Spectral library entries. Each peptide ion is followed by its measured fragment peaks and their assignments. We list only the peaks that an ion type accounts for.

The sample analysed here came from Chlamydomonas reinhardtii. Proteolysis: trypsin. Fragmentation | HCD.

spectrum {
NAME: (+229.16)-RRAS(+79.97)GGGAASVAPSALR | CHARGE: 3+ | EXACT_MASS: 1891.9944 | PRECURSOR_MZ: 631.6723
#m/z (Th)	I(rel)	assignment
599.009	999	p-H3PO4(3+)
175.118	434	y1
543.322	424	y5
614.358	335	y6
341.717	237	b4-H3PO4(2+)
800.457	221	y8
626.855	148	b12-H3PO4(2+)
713.426	131	y7
871.494	129	y9
541.801	128	b10-H3PO4(2+)
591.336	117	b11-H3PO4(2+)
526.295	113	y5-NH3
1113.594	113	y13
581.783	110	b10-H2O(2+)
256.127	100	int APS
271.688	84	b2(2+)
238.117	79	int APS-H2O
158.091	78	y1-NH3
754.414	66	b15-H3PO4(2+)
272.164	65	y5(2+)
230.169	63	cleaved tag
446.269	62	y4
705.381	58	y16-H3PO4(2+)
271.175	57	y2-NH3
999.551	56	y11
942.529	51	y10
718.897	49	b14-H3PO4(2+)
}
Conf.: near certain, 99%

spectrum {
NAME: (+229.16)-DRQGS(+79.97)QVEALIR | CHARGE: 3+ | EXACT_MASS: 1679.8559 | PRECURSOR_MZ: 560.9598
#m/z (Th)	I(rel)	assignment
175.118	999	y1
230.169	582	cleaved tag
556.286	320	b8-H3PO4(2+)
591.805	313	b9-H3PO4(2+)
378.202	297	b5-H3PO4(2+)
528.298	279	p-H3PO4(3+)
601.366	225	y5
158.092	216	y1-NH3
472.322	207	y4
112.087	173	Imm-R-NH3
251.151	138	b2(2+)
700.432	133	y6
442.233	117	b6-H3PO4(2+)
271.176	93	y2-NH3
345.196	90	b1
401.284	85	y3
477.768	81	y9-H3PO4(2+)
484.270	81	b2-NH3
648.347	79	b10-H3PO4(2+)
897.516	43	y8-H3PO4
343.692	43	b4(2+)
501.295	42	b2
}
Conf.: near certain, 99%

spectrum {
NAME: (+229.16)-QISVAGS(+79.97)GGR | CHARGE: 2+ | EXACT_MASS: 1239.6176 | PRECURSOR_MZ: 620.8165
#m/z (Th)	I(rel)	assignment
571.824	999	p-H3PO4(2+)
230.169	157	cleaved tag
358.227	137	b1
175.118	96	y1
785.418	84	y9-H3PO4
657.410	78	b4
672.339	76	y8-H3PO4
558.342	75	b3
728.446	69	b5
330.232	62	a1
471.310	51	b2
158.092	47	y1-NH3
289.160	36	y3
639.398	26	b4-H2O
486.238	25	y6-H3PO4
112.086	22	Imm-R-NH3
443.315	20	a2
540.332	19	b3-H2O
629.414	18	a4
415.202	16	y5-H3PO4
854.490	13	b7-H3PO4
585.306	12	y7-H3PO4
}
Conf.: near certain, 99%

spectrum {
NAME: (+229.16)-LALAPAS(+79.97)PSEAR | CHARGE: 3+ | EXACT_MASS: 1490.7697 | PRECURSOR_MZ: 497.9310
#m/z (Th)	I(rel)	assignment
527.373	999	b3
414.289	984	b2
598.409	539	b4
699.338	386	y7-H3PO4
559.281	333	y5
314.654	313	y6-H3PO4(2+)
246.155	278	y2
230.169	263	cleaved tag
796.390	256	y8-H3PO4
343.252	251	b1
175.118	217	y1
628.301	179	y6-H3PO4
462.228	175	y4
169.096	122	int AP
141.101	111	int AP-CO
315.257	92	a1
570.416	79	a4
167.080	76	int PS-H2O
158.091	73	y1-NH3
386.294	71	a2
336.094	59	int PAS(+79.97)
375.197	57	y3
280.144	49	y5(2+)
444.218	40	y4-H2O
350.172	38	y7-H3PO4(2+)
185.091	36	int PS
157.096	25	int PS-CO
112.086	24	Imm-R-NH3
398.699	22	y8-H3PO4(2+)
229.128	20	y2-NH3
541.270	16	y5-H2O
542.256	15	y5-NH3
201.086	14	int EA
}
Conf.: near certain, 99%

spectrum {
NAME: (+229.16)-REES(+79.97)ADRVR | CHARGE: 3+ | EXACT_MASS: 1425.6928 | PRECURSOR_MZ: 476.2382
#m/z (Th)	I(rel)	assignment
443.578	999	p-H3PO4(3+)
175.119	825	y1
450.223	617	b6-H3PO4(2+)
215.647	534	y3(2+)
112.087	514	Imm-R-NH3
322.681	399	b3(2+)
274.187	366	y2
498.288	329	b2-NH3
528.284	310	y4-NH3
230.170	274	cleaved tag
258.161	270	b2(2+)
193.639	228	b1(2+)
343.190	225	y6-H3PO4(2+)
157.108	224	y1-H2O
599.330	212	y5-NH3
357.192	212	b4-H3PO4(2+)
158.092	203	y1-NH3
413.260	185	y3-NH3
627.327	176	b3-NH3
386.269	167	b1
644.356	136	b3
430.288	133	y3
}
Conf.: near certain, 99%